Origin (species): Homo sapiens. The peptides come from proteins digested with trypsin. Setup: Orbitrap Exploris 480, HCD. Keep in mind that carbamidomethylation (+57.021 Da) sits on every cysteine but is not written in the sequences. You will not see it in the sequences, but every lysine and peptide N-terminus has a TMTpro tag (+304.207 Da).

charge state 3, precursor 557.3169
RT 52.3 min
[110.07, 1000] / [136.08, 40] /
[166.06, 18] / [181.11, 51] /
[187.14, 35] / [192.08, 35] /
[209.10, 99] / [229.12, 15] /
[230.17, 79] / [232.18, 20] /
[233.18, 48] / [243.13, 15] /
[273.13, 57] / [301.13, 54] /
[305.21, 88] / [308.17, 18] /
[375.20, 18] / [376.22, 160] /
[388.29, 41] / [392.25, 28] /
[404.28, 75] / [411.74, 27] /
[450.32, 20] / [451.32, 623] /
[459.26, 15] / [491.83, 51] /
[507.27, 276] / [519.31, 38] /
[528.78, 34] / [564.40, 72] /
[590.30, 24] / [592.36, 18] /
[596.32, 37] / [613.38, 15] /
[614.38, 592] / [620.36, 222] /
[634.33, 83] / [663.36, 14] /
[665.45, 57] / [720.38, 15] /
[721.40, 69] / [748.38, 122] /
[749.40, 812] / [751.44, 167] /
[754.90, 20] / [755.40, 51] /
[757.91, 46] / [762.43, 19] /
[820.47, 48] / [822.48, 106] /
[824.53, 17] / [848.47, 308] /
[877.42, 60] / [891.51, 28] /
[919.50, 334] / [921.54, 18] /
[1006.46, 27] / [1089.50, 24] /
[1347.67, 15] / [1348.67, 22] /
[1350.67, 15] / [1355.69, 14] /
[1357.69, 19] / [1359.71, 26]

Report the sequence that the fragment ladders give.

Converting the precursor at m/z 557.3169 (3+) to neutral mass gives 1668.929 Da.

y ladder (C-terminus first), start = water + proton (19.018):
y1 451.32: +432.30 = K(+304.21)
y2 614.38: +163.06 = Y
y3 751.44: +137.06 = H
y4 822.48: +71.04 = A
y5 921.54: +99.06 = V
Spacing between the final y ion and MH+: 748.40 = unidentified residues

b ladder from the N-terminus, baseline proton = 1.007:
b1 392.25: +391.24 = S with the terminal +304.21
b2 507.27: +115.02 = D
b3 620.36: +113.09 = L/I
b4 749.40: +129.04 = E
b5 848.47: +99.07 = V
b6 919.50: +71.03 = A
Spacing between the final b ion and MH+ minus water: 732.43 = unidentified residues

The matched peptide is SDLEVAHYK, calculated mass 1668.933 Da. Note that the steps do not separate L from I.

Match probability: 0.99
Assignments: 110.07 (H immonium), 136.08 (Y immonium), 181.11 (AH-CO internal), 209.10 (AH internal), 229.12 (DL internal), 243.13 (LE internal), 273.13 (HY-CO internal), 301.13 (HY internal), 305.21 (intact tag), 308.17 (VAH internal), 376.22 (y3²⁺), 392.25 (b1), 411.74 (y4²⁺), 451.32 (y1), 507.27 (b2), 528.78 (b7²⁺), 592.36 (a3), 614.38 (y2), 620.36 (b3), 721.40 (a4), 749.40 (b4), 751.44 (y3), 820.47 (a5), 822.48 (y4), 848.47 (b5), 891.51 (a6), 919.50 (b6), 921.54 (y5)